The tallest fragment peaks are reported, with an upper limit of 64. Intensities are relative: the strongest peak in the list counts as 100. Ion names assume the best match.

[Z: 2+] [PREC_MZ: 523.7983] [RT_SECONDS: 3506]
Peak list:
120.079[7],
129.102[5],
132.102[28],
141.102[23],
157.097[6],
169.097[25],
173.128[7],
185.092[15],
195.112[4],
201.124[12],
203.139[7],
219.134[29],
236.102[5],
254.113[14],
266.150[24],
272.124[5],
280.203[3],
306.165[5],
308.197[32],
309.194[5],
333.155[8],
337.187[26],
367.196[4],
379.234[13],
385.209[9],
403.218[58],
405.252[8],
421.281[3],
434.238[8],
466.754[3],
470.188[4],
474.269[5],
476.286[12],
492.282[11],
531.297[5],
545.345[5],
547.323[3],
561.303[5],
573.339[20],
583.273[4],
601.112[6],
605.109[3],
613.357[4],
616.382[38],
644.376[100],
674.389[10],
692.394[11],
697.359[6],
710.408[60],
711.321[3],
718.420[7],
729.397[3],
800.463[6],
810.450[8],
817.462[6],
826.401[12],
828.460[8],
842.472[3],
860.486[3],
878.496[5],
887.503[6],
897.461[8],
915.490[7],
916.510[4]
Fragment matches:
  132.102 y1
  141.102 a2
  157.097 int. PS-CO
  169.097 b2
  185.092 int. PS
  195.112 int. PP
  201.124 y2-H2O
  219.134 y2
  254.113 int. PSS-H2O
  266.150 b3
  272.124 int. PSS
  306.165 y3
  308.197 int. PPL
  309.194 a4
  337.187 b4
  379.234 int. APPL
  385.209 y4-H2O
  403.218 y4
  405.252 int. PPLP
  434.238 b5
  476.286 int. PAPPL
  492.282 int. PPLPS
  531.297 b6
  573.339 int. PPAPPL
  613.357 y6
  616.382 a7
  644.376 b7
  692.394 y7-H2O
  710.408 y7
  800.463 a9
  810.450 b9-H2O
  828.460 b9
  860.486 y9-H2O
  878.496 y9
  887.503 a10
  915.490 b10
Call: APPAPPLPSSL
Reliability: near certain
Theoretical neutral mass: 1045.5808 Da | Precursor mass error: +1.2 ppm | Explained intensity: 81% | Protein: ABI gene family member 3 (ABI3, Q9P2A4) | Residues: 231-241 | Protein's organism: Homo sapiens

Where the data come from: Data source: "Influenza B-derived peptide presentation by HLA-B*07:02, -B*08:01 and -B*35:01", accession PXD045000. Organism(s): Homo sapiens. Sample details: strain: C1R.B*07:02; material: B-lymphoblastoid cells; genotype: transfected with HLA-B*07:02; treatment: uninfected; extract: HLA class I peptides immunopurified with W6/32 antibody; fraction: pool 8. These are peptides measured without any protease digest. Tandem mass spectra were obtained on Q Exactive.